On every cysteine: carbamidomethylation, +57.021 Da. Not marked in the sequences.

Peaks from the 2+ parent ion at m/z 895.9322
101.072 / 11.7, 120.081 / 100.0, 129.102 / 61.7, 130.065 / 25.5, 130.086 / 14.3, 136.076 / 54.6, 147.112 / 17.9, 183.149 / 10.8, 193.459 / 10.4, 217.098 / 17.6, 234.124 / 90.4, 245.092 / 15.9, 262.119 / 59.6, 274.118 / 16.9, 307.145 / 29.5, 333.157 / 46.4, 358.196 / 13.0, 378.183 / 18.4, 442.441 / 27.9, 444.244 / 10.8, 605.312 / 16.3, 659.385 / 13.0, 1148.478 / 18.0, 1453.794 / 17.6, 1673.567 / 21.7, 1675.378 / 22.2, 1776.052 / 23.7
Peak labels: y(1) +K at 147.11, y(2) +C at 307.15, y(3) +A at 378.18, y(5) +NL at 605.31, b(2) +NF at 262.12, b(3) +A at 333.16, y(1)-H2O at 129.10, y(1)-NH3 at 130.09, b(2)-NH3 at 245.09, a(2) at 234.12, Imm-Q at 101.07, Imm-F at 120.08, Imm-Y at 136.08
Rank 1: NFASTNFLQYNLACK
P(correct): 90%
Modified residues: only the fixed ones; Molecular formula: C80H119N21O24S; Precursor mass error: +2.3 ppm; Bond coverage: 6 of 14; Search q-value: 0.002; Source protein: Uncharacterized protein (FUT82_00345, A0A0B7GWF0); Precursor neutral mass: 1789.850 Da; Stretches of unproven order: N1-F2, S4-Y10, N11-L12

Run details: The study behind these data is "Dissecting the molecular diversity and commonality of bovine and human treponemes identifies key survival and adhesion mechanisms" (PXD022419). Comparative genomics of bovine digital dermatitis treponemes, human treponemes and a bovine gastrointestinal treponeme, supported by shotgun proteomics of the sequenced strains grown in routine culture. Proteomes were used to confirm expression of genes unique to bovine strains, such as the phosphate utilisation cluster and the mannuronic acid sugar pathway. Recorded for this sample: material: cell pellet. Digested with trypsin. Note that the instrument was Q Exactive.